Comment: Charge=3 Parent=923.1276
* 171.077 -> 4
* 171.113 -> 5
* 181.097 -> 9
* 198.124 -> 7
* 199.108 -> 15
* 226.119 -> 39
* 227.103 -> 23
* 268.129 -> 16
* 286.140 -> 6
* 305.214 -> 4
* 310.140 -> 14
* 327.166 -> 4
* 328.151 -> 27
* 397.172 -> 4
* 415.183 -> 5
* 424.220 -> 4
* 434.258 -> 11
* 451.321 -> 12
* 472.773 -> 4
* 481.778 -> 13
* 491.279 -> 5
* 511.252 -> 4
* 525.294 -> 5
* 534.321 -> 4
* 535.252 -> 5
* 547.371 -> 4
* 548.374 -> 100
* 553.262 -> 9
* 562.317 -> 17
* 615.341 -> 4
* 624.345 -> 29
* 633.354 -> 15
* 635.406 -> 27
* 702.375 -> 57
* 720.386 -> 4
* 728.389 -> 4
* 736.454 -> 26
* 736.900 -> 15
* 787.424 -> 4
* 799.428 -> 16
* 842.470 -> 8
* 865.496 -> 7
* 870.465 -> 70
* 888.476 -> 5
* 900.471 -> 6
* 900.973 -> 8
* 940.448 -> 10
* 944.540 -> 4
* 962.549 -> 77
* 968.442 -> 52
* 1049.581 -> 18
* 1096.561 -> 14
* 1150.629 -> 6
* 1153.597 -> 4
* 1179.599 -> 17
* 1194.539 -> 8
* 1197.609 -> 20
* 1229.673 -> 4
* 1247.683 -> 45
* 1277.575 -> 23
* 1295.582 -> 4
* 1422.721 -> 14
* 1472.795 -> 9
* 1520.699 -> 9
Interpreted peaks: 548.374 is y2; 962.549 is y6; 870.465 is b7-98; 702.375 is b5-98; 968.442 is b7; 1247.683 is y9; 226.119 is internal-PQ; 624.345 is y9(2+); 635.406 is y3; 328.151 is internal-PET; 736.454 is y4; 1277.575 is b10-18; 227.103 is internal-PE; 1197.609 is b10-98; 1049.581 is y7; 562.317 is b3; 799.428 is b6-98; 268.129 is internal-PTS-18; 199.108 is internal-TP; 633.354 is b4; 736.900 is y11(2+); 310.140 is internal-PET-18; 1096.561 is b9-98; 1422.721 is b12-98; 481.778 is y6(2+); 451.321 is y1; 434.258 is b1; 940.448 is a7; 181.097 is internal-TP-18; 1472.795 is y11; 553.262 is internal-PETPQ; 1520.699 is b12; 1194.539 is b9; 900.973 is y14(2+)+i; 198.124 is internal-PQ-28; 865.496 is y5; 900.471 is y14(2+); 286.140 is internal-PTS; 1150.629 is y8; 415.183 is internal-TSPE; 491.279 is b2; 525.294 is y7(2+); 171.113 is internal-TP-28; 615.341 is b4-18; 1295.582 is b10; 787.424 is y12(2+); 472.773 is y6-18(2+); 728.389 is y11-17(2+); 424.220 is internal-TPQP; 1229.673 is y9-18; 327.166 is internal-TPQ; 944.540 is y6-18; 511.252 is internal-PQPTS; 305.214 is intact tag; 534.321 is a3
Top hit: (+304.21)-EGAAS(+79.97)PAPETPQPTSPETSPK(+304.21)
Chance of being right: 99%
Mods: a TMTpro tag on the N-terminus, phosphorylation on S5 and a TMTpro tag on K21
Precursor mass error: -0.0 ppm
Share of listed intensity explained: 94%
Cleavages seen: 16 of 20
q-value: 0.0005
Protein's organism: Homo sapiens
Stretches of unproven order: S5-A7, P8-E9, P11-Q12

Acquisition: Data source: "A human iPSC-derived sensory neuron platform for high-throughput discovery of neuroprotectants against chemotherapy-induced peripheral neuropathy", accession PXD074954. In terms of species, the sample is from Homo sapiens. Recorded for this sample: run type: fraction series; extract: Fe-NTA phosphopeptide enrichment; fraction: 19. Enzyme used for proteolysis: trypsin. The measurements used Orbitrap Ascend as the mass spectrometer and HCD for fragmentation.